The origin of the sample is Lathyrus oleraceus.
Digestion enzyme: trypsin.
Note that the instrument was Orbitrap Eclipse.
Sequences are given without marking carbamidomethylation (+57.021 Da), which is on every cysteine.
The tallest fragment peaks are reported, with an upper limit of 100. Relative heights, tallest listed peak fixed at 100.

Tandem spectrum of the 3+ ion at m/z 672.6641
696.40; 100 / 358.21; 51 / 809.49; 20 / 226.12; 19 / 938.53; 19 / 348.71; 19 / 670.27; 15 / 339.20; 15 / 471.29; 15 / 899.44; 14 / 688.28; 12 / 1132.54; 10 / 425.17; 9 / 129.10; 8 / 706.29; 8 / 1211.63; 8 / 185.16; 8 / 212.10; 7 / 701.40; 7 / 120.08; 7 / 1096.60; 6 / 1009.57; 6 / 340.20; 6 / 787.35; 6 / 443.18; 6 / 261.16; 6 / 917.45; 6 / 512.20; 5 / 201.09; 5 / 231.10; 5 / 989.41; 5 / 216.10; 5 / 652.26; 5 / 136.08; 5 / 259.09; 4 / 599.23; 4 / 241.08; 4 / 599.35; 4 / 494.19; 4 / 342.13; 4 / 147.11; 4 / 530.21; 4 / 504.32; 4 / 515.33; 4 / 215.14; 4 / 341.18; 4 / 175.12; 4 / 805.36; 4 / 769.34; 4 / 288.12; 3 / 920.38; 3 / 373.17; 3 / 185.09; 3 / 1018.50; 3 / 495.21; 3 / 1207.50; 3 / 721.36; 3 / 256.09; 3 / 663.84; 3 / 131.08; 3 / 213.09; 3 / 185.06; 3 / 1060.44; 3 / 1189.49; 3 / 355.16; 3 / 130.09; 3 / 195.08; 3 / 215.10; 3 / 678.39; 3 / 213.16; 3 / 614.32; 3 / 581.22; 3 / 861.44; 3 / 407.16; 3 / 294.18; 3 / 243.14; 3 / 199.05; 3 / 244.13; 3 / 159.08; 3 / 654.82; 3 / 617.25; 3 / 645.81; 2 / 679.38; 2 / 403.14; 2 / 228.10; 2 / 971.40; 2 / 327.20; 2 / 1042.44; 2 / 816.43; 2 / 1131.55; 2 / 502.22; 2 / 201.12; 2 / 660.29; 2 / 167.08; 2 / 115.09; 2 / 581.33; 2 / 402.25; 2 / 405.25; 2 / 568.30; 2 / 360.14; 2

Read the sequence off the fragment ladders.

The uncharged mass of the precursor at m/z 672.6641 (3+) is 2014.970 Da.

For the y series, read from the C-terminus and start from water plus a proton (19.018):
y1 147.11: +128.09 = K
y2 261.16: +114.05 = N
y3 358.21: +97.05 = P
y4 471.29: +113.08 = L/I
y5 599.35: +128.06 = Q
y6 696.40: +97.05 = P
y7 809.49: +113.09 = L/I
y8 938.53: +129.04 = E
y9 1009.57: +71.04 = A
y10 1096.60: +87.03 = S
y11 1211.63: +115.03 = D
What is left from the last y ion to MH+: 804.35 = a stretch that the mass alone does not identify

b ladder, read from the N-terminal end, beginning with a proton (1.007):
b2 259.09: +258.08 = tentatively E + E
b3 360.14: +101.05 = T
b 706.29: +346.15 = a stretch that the mass alone does not identify
b 805.36: +99.07 = V
b 920.38: +115.02 = D
b 1207.50: +287.12 = tentatively T + W, order unknown

These steps get as far as {258.08}T{346.15}VDSAELPQLPNK, leaving the gaps open. Any L could be I.

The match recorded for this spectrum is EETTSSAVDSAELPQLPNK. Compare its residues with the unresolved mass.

Gap 258.08 -> EE (258.085)
Gap 346.15 -> TSSA (346.149)
Peptide mass: 2014.969 Da (calculated).

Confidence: 99%
Fragment annotation:
ion	m/z
y1-H2O	129.10
y1-NH3	130.09
y2(2+)	131.08
y1	147.11
SA internal	159.08
AE internal	201.09
PN internal	212.10
VD internal	215.10
EL-CO internal	215.14
PQ internal	226.12
a2	231.10
b2-H2O	241.08
EL internal	243.14
y2-NH3	244.13
b2	259.09
y2	261.16
SAE internal	288.12
LPQ internal	339.20
y6-NH3(2+)	340.20
y3-NH3	341.18
b3-H2O	342.13
y6(2+)	348.71
y3	358.21
b3	360.14
SAVD internal	373.17
DSAE internal	403.14
y7(2+)	405.25
b4-H2O	443.18
y4	471.29
b5-H2O	530.21
y5	599.35
b6-H2O	617.25
y6-NH3	679.38
b7-H2O	688.28
y6	696.40
b7	706.29
b8-H2O	787.35
b8	805.36
y7	809.49
b9	920.38
y8	938.53
b10-H2O	989.41
y9	1009.57
b11-H2O	1060.44
y10	1096.60
b12-H2O	1189.49
b12	1207.50
y11	1211.63